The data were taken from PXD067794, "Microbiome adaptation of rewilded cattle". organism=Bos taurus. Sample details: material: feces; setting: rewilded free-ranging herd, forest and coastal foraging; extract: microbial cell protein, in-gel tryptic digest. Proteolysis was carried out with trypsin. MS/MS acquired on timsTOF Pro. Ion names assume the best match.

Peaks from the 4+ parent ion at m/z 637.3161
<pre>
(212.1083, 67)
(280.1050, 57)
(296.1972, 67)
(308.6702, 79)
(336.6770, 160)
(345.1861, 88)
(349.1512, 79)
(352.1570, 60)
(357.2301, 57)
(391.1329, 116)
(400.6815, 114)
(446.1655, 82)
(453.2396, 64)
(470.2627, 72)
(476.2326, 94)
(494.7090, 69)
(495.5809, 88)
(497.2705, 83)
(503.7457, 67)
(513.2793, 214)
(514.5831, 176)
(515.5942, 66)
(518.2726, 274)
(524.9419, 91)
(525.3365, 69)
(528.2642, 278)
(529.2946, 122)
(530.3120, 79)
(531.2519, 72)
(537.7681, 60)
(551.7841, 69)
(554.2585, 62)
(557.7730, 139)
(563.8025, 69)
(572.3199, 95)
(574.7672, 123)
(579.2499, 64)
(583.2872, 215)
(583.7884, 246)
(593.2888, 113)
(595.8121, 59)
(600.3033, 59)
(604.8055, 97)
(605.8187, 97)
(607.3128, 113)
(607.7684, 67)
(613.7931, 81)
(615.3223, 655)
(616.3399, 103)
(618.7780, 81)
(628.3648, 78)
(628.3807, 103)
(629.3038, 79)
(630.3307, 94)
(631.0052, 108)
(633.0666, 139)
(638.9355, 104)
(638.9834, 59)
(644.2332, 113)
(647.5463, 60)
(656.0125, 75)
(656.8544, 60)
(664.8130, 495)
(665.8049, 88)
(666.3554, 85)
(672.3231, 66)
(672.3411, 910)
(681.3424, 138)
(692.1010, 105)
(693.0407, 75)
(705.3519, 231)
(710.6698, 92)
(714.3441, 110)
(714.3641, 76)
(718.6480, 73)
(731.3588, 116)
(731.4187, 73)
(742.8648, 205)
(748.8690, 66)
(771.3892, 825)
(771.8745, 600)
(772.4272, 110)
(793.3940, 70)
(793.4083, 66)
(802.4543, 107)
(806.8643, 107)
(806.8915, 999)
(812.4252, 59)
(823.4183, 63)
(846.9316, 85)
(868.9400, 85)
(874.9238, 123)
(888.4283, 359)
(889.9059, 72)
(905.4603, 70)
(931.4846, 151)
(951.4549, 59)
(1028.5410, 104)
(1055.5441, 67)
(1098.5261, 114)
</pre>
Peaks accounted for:
| m/z | ion |
|---|---|
| 518.2726 | y4 |
| 615.3223 | y5 |
| 672.3411 | y6 |
| 336.6770 | y6++ |
| 357.2301 | b3 |
| 600.3033 | b5 |
| 951.4549 | b8 |
| 476.2326 | b8++ |
| 557.7730 | b9++ |
| 607.3128 | b10++ |
| 664.8130 | b11++ |
| 714.3441 | b12++ |
| 742.8648 | b13++ |
| 495.5809 | b13+++ |
| 514.5831 | b14+++ |
| 806.8915 | b15++ |
| 888.4283 | b16++ |
| 710.6698 | b20+++ |
| 583.2872 | b5-NH3 |
| 705.3519 | b12-H2O++ |
| 572.3199 | a5 |
| 633.0666 | precursor-NH3++++ |
| 349.1512 | int. GGAY |
Likeliest peptide: TVRNEHVDYVDVGGAYVGPTQNR
Probability correct: 99%
Mods: none; Chemical formula: C109H168N34O37; Mass error: +1.7 ppm; Share of listed intensity explained: 41%; Species: Bos taurus; Peptide ends: one end was not made by the enzyme; Stretches of unproven order: T1-R3, N4-E5, H6-D8, Q21-R23